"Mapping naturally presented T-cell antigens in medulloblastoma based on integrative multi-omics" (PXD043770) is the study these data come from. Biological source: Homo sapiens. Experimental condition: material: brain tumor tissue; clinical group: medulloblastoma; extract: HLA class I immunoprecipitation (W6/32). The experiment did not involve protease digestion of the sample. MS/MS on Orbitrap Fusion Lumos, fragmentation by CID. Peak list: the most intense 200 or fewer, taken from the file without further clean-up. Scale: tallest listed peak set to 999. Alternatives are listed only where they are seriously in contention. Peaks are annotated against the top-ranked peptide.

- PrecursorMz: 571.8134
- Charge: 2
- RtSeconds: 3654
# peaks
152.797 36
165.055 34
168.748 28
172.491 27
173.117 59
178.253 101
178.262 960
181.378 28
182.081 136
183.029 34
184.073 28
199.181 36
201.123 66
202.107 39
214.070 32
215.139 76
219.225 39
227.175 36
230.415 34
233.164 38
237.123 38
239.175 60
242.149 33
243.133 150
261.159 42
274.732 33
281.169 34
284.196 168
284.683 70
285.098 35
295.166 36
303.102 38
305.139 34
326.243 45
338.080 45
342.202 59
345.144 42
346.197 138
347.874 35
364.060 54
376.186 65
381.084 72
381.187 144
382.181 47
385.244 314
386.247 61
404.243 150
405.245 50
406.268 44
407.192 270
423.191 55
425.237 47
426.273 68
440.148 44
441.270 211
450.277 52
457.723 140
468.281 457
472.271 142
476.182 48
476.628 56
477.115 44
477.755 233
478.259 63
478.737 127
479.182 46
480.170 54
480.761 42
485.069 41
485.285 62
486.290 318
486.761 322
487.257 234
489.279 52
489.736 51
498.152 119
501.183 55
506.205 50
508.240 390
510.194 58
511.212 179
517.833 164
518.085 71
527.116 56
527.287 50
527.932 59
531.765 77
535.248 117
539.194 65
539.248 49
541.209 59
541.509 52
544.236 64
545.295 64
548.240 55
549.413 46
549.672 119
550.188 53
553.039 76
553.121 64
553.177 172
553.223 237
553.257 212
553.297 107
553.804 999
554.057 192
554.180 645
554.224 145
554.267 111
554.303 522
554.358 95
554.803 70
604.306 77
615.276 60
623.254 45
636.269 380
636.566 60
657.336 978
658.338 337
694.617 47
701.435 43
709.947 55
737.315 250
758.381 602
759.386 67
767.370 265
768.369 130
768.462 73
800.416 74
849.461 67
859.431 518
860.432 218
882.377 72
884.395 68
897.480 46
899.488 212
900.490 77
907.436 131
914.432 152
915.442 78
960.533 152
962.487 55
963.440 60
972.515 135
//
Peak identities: 657.336: y5; 758.381: y6; 859.431: y7; 468.281: b5-H2O; 658.338: y5 isotope; 486.761: y8 2+; 486.290: b5; 385.244: b4; 477.755: y8-H2O 2+; 860.432: y7 isotope; 284.196: b3; 472.271: b9-H2O 2+; 182.081: y1; 972.515: y8; 759.386: y6 isotope; 478.259: y8-H2O 2+ isotope; 386.247: b4 isotope
Suggested sequence: GLLTTPQLHY
Assignment confidence: 0.99
Competing matches: -
PTMs: none
Molecular formula: C53H83N13O15
Theoretical neutral mass: 1141.6132 Da
Precursor error: -0.8 ppm
Cleavages seen: 5 of 9
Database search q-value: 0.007
From protein: Phosphoacetylglucosamine mutase (PGM3, O95394)